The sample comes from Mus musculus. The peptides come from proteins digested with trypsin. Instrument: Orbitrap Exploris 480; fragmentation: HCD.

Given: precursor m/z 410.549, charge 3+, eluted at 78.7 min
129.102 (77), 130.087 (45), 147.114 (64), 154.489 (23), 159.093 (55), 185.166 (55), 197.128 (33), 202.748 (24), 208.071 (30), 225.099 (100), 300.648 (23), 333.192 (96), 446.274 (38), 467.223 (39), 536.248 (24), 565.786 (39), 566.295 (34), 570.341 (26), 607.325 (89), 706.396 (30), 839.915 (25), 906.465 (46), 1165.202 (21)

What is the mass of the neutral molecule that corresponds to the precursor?
1228.625 Da, i.e. (m/z − 1.00728) × 3.

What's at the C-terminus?
Lysine, written K.

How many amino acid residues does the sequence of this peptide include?
10 amino acid residues.

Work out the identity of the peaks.
- y(1), 147.114
- y(2), 333.192
- y(3), 446.274
- y(7), 906.465
- y(9)(2+), 565.786
- b(5), 566.295
- y(1)-H2O, 129.102
- y(1)-NH3, 130.087
- SH internal, 225.099
- SHLE internal, 467.223
- imm(W), 159.093

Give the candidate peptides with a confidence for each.
VSHLESMLWK
ID confidence: confident, 99%

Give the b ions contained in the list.
b5.